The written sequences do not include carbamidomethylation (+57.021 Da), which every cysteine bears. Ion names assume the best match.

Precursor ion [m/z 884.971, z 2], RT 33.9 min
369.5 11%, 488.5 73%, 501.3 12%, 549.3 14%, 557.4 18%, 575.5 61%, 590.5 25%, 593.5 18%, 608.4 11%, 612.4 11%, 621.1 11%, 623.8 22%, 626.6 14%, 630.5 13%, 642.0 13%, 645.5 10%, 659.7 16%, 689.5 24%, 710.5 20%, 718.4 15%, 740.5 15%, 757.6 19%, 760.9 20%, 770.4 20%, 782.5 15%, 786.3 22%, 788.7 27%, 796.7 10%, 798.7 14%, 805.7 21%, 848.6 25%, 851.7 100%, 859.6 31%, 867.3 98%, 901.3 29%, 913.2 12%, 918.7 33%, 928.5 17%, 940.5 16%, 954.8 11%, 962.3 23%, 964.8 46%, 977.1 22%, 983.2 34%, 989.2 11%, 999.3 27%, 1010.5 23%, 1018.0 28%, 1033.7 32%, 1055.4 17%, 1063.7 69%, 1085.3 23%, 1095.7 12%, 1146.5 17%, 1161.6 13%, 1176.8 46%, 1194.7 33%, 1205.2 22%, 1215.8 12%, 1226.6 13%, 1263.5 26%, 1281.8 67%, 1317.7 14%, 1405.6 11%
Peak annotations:
ion	m/z
y4	488.5
y5 +S	575.5
y7 +YL	851.7
y8 +I	964.8
y9 +V	1063.7
y10 +L	1176.8
b5	593.5
b8 +LVI	918.7
b10 +YL	1194.7
b11 +S	1281.8
Proposed peptides:
  TNDMMLVIYLSSLIR, high, 90%
Modified residues: none; Theoretical neutral mass: 1767.9263 Da; Cleavages seen: 6 of 14; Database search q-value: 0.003; Residues whose order the peaks leave open: T1-M5, Y9-L10, S12-R15

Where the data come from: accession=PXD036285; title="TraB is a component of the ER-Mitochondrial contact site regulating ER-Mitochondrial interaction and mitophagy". Source organism: Arabidopsis thaliana. The sample: material: cell suspension culture; strain: PSB-D. The peptides come from proteins digested with trypsin. Mass spectrometer: LTQ Orbitrap Velos. Fragment masses are of low resolution, good to about 0.5 m/z.